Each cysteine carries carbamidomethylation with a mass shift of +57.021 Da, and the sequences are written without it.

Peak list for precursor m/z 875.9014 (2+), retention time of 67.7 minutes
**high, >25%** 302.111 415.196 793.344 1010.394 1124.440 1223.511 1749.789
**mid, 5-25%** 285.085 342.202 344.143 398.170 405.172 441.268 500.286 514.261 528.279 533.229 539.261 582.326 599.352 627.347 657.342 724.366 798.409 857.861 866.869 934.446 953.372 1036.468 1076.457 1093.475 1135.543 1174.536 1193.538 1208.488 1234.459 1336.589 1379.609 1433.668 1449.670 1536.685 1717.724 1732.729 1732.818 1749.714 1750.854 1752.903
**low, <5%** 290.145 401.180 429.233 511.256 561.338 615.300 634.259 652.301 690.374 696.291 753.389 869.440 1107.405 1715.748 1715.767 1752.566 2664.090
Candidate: WDLLVNGCPYQDDR
Probability correct: 99%
PTMs: only the fixed ones
Chemical formula: C76H111N21O25S
Mass error: +5.8 ppm
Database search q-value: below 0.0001
Neutral mass: 1749.788 Da
Stretches of unproven order: W1-D2, D13-R14
Peak annotations: 1124.440: y9; 793.344: y6; 415.196: b3; 1223.511: y10; 1010.394: y8; 302.111: b2; 627.347: b5; 528.279: b4; 1336.589: y11; 953.372: y7; 1449.670: y12; 500.286: a4; 405.172: y3; 533.229: y4; 599.352: a5; 441.268: int(DLLV); 342.202: int(DLL); 724.366: b6-NH3; 798.409: b7; 290.145: y2; 1107.405: y9-NH3; 696.291: y5

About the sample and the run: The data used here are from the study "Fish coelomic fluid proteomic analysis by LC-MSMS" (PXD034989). Proteolysis: trypsin. Which instrument? timsTOF Pro.